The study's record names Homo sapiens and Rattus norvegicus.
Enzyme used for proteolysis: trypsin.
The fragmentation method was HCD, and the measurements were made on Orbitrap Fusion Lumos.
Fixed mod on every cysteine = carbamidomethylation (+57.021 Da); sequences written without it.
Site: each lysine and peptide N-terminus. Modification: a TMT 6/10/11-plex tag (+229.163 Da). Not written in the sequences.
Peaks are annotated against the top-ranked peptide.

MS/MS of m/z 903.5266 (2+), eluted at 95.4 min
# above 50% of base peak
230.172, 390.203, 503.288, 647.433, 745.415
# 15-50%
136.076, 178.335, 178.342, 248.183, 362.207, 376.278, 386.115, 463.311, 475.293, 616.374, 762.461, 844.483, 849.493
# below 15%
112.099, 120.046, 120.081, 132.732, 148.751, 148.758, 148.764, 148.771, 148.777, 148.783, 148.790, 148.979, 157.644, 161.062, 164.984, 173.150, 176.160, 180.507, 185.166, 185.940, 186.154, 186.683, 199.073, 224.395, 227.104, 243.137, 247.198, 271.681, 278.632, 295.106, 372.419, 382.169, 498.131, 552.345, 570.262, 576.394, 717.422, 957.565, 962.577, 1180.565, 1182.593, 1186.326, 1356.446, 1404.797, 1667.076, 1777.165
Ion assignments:
y1 +K: 376.278
y2 +S: 463.311
y3 +L: 576.394
y4 +A: 647.433
y5 +N(+0.98): 762.461
y6 +S: 849.493
y7 +L: 962.577
b1 +C: 390.203
b2 +I: 503.288
b3 +I: 616.374
b4 +E: 745.415
b5 +V: 844.483
b6 +L: 957.565
a1: 362.207
a2: 475.293
a4: 717.422
int(IE): 243.137
cleaved tag: 230.172
Plausible peptides:
#1 CIIEVLSN(+0.98)ALSK (almost certain)
Modifications: deamidation on N8
Molecular formula: C74[13C]8H142N16[15N]2O24S
Calculated mass: 1805.0374 Da
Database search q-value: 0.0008
Neutral mass: 1805.039 Da
Residues whose order the peaks leave open: none